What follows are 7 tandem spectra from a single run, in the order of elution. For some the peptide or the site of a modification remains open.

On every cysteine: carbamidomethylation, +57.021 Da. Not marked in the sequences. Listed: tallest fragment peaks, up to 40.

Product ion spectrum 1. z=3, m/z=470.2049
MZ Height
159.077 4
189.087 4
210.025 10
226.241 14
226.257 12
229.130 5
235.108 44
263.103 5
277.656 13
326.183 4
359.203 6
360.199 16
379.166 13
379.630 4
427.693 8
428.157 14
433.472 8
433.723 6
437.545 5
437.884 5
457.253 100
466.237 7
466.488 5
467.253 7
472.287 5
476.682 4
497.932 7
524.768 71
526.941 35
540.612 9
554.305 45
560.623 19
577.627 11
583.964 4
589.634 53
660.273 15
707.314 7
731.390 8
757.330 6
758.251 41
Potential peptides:
#1 DFDS[Phospho]RGPPPGAGR [near certain]
Molecular formula: C56H86N19O22P; Calculated monoisotopic mass: 1407.5932 Da; Precursor neutral mass: 1407.593 Da
Ion assignments: y4 at 360.199 | y5 at 457.253 | y5(2+) at 229.130 | y6 at 554.305 | y6(2+) at 277.656 | y7(2+) at 326.183 | b2 at 263.103 | b6 at 758.251 | b6(2+) at 379.630 | b7(2+) at 428.157 | b8(2+) at 476.682 | y10-H3PO4(2+) at 467.253 | y11-H3PO4(2+) at 524.768 | b6-H3PO4 at 660.273 | b7-H3PO4 at 757.330 | b7-H3PO4(2+) at 379.166 | b8-H3PO4(2+) at 427.693 | a2 at 235.108 | precursor-H3PO4(3+) at 437.545 | precursor-H3PO4(3+) M+1 at 437.884

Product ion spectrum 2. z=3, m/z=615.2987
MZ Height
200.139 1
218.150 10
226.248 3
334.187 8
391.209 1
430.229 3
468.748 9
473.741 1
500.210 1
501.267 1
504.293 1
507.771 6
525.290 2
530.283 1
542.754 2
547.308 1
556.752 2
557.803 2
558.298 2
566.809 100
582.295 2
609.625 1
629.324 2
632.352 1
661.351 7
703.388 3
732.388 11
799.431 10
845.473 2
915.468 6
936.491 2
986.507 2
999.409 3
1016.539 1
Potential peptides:
#1 S[Phospho]KSSVGTTGNLANTEAVK [long shot]
#2 SKSS[Phospho]VGTTGNLANTEAVK [long shot]
#3 SKS[Phospho]SVGTTGNLANTEAVK [long shot]
#4 SKSSVGT[Phospho]TGNLANTEAVK [long shot]
These differ only in where the modification sits.
Precursor neutral mass: 1842.874 Da
Ion assignments (first sequence): y5 at 547.308 | y6 at 661.351 | y7 at 732.388 | y8 at 845.473 | y10 at 1016.539 | b10 at 999.409 | b10(2+) at 500.210 | b11(2+) at 556.752 | y5-NH3 at 530.283 | b7-H3PO4 at 629.324 | precursor-NH3(3+) at 609.625

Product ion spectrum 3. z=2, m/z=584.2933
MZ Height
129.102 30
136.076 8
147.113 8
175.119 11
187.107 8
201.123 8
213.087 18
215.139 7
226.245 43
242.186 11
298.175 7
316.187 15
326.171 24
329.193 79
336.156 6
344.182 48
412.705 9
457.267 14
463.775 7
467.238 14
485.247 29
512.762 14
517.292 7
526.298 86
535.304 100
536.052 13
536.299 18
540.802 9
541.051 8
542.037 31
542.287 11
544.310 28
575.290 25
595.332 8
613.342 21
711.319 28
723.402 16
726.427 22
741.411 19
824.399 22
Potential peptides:
#1 [Acetyl]-TSLLKSS[Phospho]PGR [very likely]
#2 [Acetyl]-TSLLKS[Phospho]SPGR [long shot]
These differ only in where the modification sits.
Molecular formula: C46H83N14O19P; Calculated monoisotopic mass: 1166.5697 Da; Precursor neutral mass: 1166.572 Da
Ion assignments (first sequence): y1 at 175.119 | y3 at 329.193 | y6 at 711.319 | y7 at 824.399 | y7(2+) at 412.705 | y9(2+) at 512.762 | b3 at 344.182 | b4 at 457.267 | y5-H3PO4 at 485.247 | y6-H3PO4 at 613.342 | y7-H3PO4 at 726.427 | y9-H3PO4(2+) at 463.775 | b2-H2O at 213.087 | b3-H2O at 326.171 | b7-H3PO4 at 741.411 | a3 at 316.187 | precursor-H3PO4(2+) at 535.304 | precursor-H2O(2+) at 575.290 | internal SL at 201.123 | internal LK at 242.186

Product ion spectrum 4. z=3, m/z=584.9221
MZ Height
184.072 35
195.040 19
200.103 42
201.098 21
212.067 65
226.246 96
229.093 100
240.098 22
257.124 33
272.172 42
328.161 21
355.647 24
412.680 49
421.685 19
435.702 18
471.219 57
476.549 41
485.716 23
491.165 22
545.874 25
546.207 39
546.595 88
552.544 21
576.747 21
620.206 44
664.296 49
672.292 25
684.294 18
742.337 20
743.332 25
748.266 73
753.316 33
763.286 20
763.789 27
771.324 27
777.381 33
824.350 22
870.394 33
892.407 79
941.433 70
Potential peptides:
#1 HS[Phospho]SVEQIDICEIDK [toss-up]
#2 HSS[Phospho]VEQIDICEIDK [long shot]
These differ only in where the modification sits.
Precursor neutral mass: 1751.744 Da
Ion assignments (first sequence): y5 at 664.296 | y6 at 777.381 | y7 at 892.407 | b4 at 491.165 | b5 at 620.206 | b6 at 748.266

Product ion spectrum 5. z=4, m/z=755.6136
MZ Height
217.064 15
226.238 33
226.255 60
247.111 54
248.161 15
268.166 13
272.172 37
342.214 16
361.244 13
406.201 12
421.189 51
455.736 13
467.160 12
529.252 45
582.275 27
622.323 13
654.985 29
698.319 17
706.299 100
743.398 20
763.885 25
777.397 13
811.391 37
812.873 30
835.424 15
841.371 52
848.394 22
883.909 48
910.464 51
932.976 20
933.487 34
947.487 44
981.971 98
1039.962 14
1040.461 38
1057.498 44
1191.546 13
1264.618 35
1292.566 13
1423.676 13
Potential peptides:
#1 KVNPEQDVM[Oxidation]PVAAPESLQQM[Oxidation]DKLS[Phospho]PR [likely]
#2 KVNPEQDVM[Oxidation]PVAAPES[Phospho]LQQM[Oxidation]DKLSPR [long shot]
These differ only in where the modification sits.
Precursor neutral mass: 3018.425 Da
Ion assignments (first sequence): y2 at 272.172 | y13(2+) at 812.873 | y14(2+) at 848.394 | y15(2+) at 883.909 | y17(2+) at 981.971 | y17(3+) at 654.985 | b3 at 342.214 | b7 at 811.391 | b7(2+) at 406.201 | b8 at 910.464 | b8(2+) at 455.736 | b9 at 1057.498 | b9(2+) at 529.252 | y13-H3PO4(2+) at 763.885 | y17-H3PO4(2+) at 932.976 | internal VM[Oxidation] at 247.111 | internal PVA at 268.166

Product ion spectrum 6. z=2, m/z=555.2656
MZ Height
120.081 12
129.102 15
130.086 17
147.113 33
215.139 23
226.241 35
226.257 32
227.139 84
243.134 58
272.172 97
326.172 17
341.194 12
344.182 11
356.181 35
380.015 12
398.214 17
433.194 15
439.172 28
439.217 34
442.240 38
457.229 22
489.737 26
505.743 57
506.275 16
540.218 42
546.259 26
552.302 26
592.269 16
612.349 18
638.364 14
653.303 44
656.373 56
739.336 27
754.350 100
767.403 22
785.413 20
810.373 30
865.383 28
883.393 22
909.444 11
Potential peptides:
#1 [Acetyl]-ALETLTS[Phospho]PR [near certain]
Molecular formula: C44H77N12O19P; Calculated monoisotopic mass: 1108.5166 Da; Precursor neutral mass: 1108.517 Da
Ion assignments: y2 at 272.172 | y3 at 439.172 | y4 at 540.218 | y5 at 653.303 | y6 at 754.350 | y7 at 883.393 | b2 at 227.139 | b3 at 356.181 | b4 at 457.229 | y3-H3PO4 at 341.194 | y4-H3PO4 at 442.240 | y6-H3PO4 at 656.373 | y7-H3PO4 at 785.413 | y7-H2O at 865.383 | y7-H2O(2+) at 433.194 | y8-H2O(2+) at 489.737 | b4-H2O at 439.217 | b5-H2O at 552.302 | precursor-H3PO4(2+) at 506.275 | precursor-H2O(2+) at 546.259 | internal TL at 215.139 | internal LE at 243.134 | internal LET-H2O at 326.172 | internal LET at 344.182

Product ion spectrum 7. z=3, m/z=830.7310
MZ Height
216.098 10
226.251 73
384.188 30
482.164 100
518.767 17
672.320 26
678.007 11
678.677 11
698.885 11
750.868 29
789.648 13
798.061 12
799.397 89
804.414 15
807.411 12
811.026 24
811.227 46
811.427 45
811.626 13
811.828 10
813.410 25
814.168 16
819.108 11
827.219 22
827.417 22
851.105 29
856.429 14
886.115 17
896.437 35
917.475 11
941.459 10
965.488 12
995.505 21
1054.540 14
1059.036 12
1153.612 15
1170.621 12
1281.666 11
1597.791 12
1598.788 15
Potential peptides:
#1 DPSLSATPATLVQPSSNAATVPAGS[Phospho]A [very likely]
Molecular formula: C102H169N28O42P; Calculated monoisotopic mass: 2489.1687 Da; Precursor neutral mass: 2489.171 Da
Ion assignments: y5 at 482.164 | b7 at 672.320 | b10 at 941.459 | b11 at 1054.540 | b12 at 1153.612 | b13 at 1281.666 | y3-H3PO4 at 216.098 | y5-H3PO4 at 384.188

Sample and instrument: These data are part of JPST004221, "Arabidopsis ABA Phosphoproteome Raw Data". The sample was obtained from Arabidopsis thaliana. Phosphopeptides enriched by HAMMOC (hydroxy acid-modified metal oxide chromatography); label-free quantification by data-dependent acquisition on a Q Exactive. Experimental condition: strain: Col-0; genotype: wild type; material: root; treatment: abscisic acid (ABA); dose: 50 µM; time: 0 min; extract: phosphopeptide enrichment (HAMMOC). Proteins were digested with trypsin. Note that the data were acquired on Q Exactive with HCD fragmentation.